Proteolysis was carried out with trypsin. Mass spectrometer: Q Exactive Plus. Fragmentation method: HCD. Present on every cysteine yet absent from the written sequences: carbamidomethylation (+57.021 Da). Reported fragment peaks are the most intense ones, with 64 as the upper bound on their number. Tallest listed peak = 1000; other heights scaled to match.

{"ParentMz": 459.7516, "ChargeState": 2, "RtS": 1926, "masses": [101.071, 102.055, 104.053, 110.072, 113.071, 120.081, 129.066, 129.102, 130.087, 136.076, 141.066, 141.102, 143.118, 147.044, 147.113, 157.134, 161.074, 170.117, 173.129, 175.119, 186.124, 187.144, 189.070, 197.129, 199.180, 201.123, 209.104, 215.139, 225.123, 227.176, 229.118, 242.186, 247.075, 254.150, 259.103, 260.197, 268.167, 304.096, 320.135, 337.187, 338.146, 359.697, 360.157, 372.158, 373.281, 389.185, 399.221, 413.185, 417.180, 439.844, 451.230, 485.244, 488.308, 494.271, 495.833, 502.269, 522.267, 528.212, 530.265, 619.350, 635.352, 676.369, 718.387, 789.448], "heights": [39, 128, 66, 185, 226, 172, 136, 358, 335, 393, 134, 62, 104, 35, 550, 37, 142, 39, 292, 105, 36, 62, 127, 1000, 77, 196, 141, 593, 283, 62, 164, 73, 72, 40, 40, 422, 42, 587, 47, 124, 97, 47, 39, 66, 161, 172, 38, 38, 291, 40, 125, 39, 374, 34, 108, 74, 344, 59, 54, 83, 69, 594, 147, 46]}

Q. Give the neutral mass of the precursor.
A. Taking the proton mass 1.00728 off the m/z and then multiplying by 2 gives 917.489 Da.

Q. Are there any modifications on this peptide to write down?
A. The answer is no.

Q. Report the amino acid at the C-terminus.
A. That is lysine (K).

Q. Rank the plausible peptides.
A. {"ELGMDLLK": 0.99}

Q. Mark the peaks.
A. {"a1": 102.06, "immonium M": 104.05, "y1-18": 129.10, "y1-17": 130.09, "y1": 147.11, "a2": 215.14, "b2-18": 225.12, "y2-18": 242.19, "y2": 260.20, "int(GMD)": 304.10, "int(MDL)": 360.16, "y3": 373.28, "b4-18": 413.19, "int(LGMD)": 417.18, "y4": 488.31, "b5-18": 528.21, "y5": 619.35, "y6": 676.37, "y7": 789.45}